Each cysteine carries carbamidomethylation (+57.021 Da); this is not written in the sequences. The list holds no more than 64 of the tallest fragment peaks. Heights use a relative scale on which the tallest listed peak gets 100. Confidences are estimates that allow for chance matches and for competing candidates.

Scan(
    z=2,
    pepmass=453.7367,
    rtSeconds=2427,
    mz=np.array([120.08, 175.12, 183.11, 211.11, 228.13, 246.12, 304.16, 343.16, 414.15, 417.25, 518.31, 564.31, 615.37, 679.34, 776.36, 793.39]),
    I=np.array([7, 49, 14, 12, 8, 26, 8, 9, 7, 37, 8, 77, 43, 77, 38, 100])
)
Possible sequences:
* INDFLER | near certain
Modified residues: none
Cleavages seen: 6 of 6
Neutral mass: 905.459 Da
Residues the ladder does not order: none
Ions assigned: [(120.08, "Imm-F"), (175.12, "y1"), (211.11, "b2-NH3"), (228.13, "b2"), (304.16, "y2"), (343.16, "b3"), (417.25, "y3"), (564.31, "y4"), (679.34, "y5"), (776.36, "y6-NH3"), (793.39, "y6")]

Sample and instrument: Sample conditions: organism: Medusavirus; material: purified virus particles; extract: whole virion proteins, tryptic digest; genome: AP018495. The enzyme used for digestion was trypsin. What were the spectra measured on? Q Exactive Plus.